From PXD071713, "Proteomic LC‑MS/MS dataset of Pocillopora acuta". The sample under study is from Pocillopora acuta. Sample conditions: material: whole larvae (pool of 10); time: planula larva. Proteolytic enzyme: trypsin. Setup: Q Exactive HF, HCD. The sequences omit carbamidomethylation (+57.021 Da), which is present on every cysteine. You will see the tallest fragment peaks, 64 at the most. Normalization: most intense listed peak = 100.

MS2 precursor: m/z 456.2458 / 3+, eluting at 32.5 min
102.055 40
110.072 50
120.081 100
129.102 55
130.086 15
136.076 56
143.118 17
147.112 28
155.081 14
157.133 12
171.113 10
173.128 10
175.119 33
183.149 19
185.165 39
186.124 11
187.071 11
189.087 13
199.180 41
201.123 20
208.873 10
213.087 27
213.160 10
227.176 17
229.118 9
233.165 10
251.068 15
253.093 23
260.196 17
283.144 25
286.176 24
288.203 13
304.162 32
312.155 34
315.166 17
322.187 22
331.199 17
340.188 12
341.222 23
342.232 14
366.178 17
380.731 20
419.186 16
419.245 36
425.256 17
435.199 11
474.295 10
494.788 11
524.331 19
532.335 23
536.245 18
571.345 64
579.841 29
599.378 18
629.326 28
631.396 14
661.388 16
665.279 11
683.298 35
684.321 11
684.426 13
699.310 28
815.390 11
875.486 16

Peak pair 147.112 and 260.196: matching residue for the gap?
Measured gap 113.084 versus residue mass 113.084: a match to leucine or isoleucine (L/I).

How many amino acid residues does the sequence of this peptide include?
12 residues in total.

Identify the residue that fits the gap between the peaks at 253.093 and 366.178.
A difference of 113.085 is observed; it matches leucine or isoleucine (L/I), residue mass 113.084.

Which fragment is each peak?
147.112 (y1 +K), 260.196 (y2 +L), 474.295 (y4 +DV), 571.345 (y5 +P), 286.176 (y5++), 684.426 (y6 +L), 253.093 (b2 +HD), 366.178 (b3 +L), 683.298 (b6 +STE), 129.102 (y1-H2O), 130.086 (y1-NH3), 435.199 (b4-H2O), 536.245 (b5-H2O), 665.279 (b6-H2O), 312.155 (int(PDV)), 340.188 (int(ELP)), 102.055 (imm. E), 110.072 (imm. H)

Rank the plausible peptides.
HDLSTELPDVLK
Estimated confidence: 99%

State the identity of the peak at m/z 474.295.
The m/z 474.295 peak is y4, meaning the last 4 residues (DVLK), charge 1+.

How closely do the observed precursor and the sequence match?
We calculate m/z 456.2453, so the error is +1.2 ppm.

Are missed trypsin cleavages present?
Missed cleavages: none.